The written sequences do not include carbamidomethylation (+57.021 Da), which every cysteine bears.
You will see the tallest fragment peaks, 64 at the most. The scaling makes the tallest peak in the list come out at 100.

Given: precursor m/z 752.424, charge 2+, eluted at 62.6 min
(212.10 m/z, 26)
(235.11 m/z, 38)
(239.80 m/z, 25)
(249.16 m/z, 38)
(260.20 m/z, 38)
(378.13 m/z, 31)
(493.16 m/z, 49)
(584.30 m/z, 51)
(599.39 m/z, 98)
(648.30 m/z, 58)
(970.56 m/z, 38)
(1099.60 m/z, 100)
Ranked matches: {"LYKEEIEPNLKK": 0.90}
Mods: none; Elemental formula: C69H114N16O21; Calculated mass: 1502.8344 Da; Explained intensity: 51%; Backbone bonds with an ion: 3 of 11; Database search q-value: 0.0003; Species: Pseudomonas aeruginosa; Precursor neutral mass: 1502.833 Da; Residues whose order the peaks leave open: L1-K3, E5-E7, P8-K12
Fragment matches:
internal PN	212.10
a2	249.16
y5	599.39
y8	970.56
y9	1099.60

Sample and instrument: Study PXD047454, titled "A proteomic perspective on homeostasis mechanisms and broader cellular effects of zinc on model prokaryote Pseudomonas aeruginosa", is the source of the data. Sample: Pseudomonas aeruginosa PAO1. Experimental condition: material: cells; medium: M9 minimal medium; time: 16 h (mid-log phase). Digestion protease: trypsin. Instrument: Q Exactive.